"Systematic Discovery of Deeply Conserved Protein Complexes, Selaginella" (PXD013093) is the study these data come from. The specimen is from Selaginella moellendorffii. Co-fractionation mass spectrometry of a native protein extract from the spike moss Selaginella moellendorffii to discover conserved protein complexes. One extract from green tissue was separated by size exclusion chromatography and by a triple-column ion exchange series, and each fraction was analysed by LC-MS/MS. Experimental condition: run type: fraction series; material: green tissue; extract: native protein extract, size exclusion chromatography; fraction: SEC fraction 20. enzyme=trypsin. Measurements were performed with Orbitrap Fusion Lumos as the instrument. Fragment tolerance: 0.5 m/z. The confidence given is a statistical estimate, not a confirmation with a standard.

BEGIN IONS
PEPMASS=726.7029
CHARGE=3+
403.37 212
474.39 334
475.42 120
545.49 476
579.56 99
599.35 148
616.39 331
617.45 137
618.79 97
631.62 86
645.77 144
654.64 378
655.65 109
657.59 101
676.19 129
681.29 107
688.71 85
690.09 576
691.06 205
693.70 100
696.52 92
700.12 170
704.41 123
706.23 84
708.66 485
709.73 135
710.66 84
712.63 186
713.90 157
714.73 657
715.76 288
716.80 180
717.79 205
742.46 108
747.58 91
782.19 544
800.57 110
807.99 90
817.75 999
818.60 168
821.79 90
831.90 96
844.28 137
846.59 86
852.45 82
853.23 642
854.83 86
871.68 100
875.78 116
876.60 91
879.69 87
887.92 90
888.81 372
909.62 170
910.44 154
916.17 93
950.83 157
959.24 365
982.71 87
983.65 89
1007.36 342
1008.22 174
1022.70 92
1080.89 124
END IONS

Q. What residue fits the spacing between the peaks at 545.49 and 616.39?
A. The observed gap, 70.90, agrees with the residue mass of alanine (A), 71.04.

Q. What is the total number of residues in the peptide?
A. 21 residues.

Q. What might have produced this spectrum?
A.
  NFVENAIEYGVAAALAAANNR (high)

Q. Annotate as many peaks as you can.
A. 403.37: y3, 474.39: y4, 545.49: y5, 616.39: y6, 800.57: y8, 871.68: y9, 631.62: y13^2, 909.62: y18^2, 959.24: y19^2, 654.64: b12^2, 690.09: b13^2, 782.19: b15^2, 817.75: b16^2, 853.23: b17^2, 888.81: b18^2, 475.42: y4 M+1, 617.45: y6 M+1